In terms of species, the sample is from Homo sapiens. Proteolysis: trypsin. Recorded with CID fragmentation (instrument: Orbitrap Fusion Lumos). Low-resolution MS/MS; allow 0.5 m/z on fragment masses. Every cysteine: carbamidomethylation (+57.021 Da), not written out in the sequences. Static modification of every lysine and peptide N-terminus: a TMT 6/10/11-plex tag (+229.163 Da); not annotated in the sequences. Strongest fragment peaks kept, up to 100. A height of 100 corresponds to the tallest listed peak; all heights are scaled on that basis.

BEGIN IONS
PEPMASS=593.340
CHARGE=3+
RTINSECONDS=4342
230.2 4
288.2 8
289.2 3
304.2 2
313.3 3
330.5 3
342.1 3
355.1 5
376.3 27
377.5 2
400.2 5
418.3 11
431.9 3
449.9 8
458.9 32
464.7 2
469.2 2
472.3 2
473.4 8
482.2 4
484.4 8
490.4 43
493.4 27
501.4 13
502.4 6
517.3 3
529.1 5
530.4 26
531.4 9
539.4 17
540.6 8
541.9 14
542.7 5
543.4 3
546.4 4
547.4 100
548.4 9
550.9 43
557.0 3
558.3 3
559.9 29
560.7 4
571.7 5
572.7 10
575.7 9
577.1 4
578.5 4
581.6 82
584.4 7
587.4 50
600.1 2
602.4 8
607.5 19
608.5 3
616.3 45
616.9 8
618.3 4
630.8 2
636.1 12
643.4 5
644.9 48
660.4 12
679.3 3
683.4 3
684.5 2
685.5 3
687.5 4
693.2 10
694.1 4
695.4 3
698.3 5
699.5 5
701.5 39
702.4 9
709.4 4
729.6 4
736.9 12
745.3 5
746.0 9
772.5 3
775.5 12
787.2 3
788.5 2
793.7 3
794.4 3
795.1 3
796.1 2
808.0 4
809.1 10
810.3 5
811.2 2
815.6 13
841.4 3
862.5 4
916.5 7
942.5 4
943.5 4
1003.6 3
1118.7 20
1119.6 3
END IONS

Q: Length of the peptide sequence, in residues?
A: A total of 13 residues.

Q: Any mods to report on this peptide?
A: No, there is none to report.

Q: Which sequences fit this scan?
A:
  ATVTVNTSDLGNK | high, 99%

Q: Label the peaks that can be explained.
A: 376.3 is y1, 490.4 is y2, 547.4 is y3, 660.4 is y4, 775.5 is y5, 862.5 is y6, 431.9 is y6++, 539.4 is y8++, 501.4 is b3, 602.4 is b4, 701.5 is b5, 815.6 is b6, 916.5 is b7, 458.9 is b7++, 1003.6 is b8, 1118.7 is b9, 559.9 is b9++, 616.3 is b10++, 644.9 is b11++, 472.3 is y2-H2O, 643.4 is y4-NH3, 584.4 is b4-H2O, 449.9 is b7-H2O++, 493.4 is b8-H2O++, 550.9 is b9-H2O++, 607.5 is b10-H2O++, 636.1 is b11-H2O++, 693.2 is b12-H2O++, 530.4 is y3-NH3 or y8-H2O++, 587.4 is prec-H2O+++, 377.5 is y1 isotope, 548.4 is y3 isotope, 702.4 is b5 isotope, 1119.6 is b9 isotope

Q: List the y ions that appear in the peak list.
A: y1, y2, y3, y4, y5, y6 and y8.

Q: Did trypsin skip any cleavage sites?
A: Missed cleavages: none.

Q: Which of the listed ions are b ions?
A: b3, b4, b5, b6, b7, b8, b9, b10 and b11.

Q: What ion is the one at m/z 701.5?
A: m/z 701.5 is assigned as b5, that is, the first 5 residues (ATVTV), charge 1+.